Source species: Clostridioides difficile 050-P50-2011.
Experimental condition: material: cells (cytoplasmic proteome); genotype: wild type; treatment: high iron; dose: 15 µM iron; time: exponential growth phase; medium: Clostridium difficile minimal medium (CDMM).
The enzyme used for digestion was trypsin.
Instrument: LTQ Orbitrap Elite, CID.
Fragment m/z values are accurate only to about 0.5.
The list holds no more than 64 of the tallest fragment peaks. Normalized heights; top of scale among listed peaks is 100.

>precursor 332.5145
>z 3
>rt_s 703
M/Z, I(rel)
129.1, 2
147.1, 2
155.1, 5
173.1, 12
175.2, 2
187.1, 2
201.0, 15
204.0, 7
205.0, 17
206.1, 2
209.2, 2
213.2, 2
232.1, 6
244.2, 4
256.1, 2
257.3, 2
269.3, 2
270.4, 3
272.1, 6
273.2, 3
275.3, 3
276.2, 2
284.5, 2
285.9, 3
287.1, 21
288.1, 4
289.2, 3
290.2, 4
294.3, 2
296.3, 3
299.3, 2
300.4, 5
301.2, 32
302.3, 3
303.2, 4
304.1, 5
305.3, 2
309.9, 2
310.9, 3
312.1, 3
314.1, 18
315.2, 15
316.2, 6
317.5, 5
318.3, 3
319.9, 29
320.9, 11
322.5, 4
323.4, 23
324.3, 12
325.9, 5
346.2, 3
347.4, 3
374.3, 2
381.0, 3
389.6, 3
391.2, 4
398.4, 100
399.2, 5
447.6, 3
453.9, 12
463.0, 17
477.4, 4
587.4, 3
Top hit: AEAHIQAGAK, 98%
PTMs: none
Elemental formula: C42H70N14O14
Error: +2.1 ppm
Share of listed intensity explained: 38%
Backbone bonds with an ion: 7 of 9
Measured neutral mass: 994.522 Da
Stretches of unproven order: I5-Q6, G8-A9
Fragment ions: 147.1 [y1], 173.1 [a2], 201.0 [b2], 205.0 [b4^2], 272.1 [b3], 275.3 [y3], 346.2 [y4], 398.4 [y8^2], 453.9 [y9-H2O^2], 463.0 [y9^2], 587.4 [y6]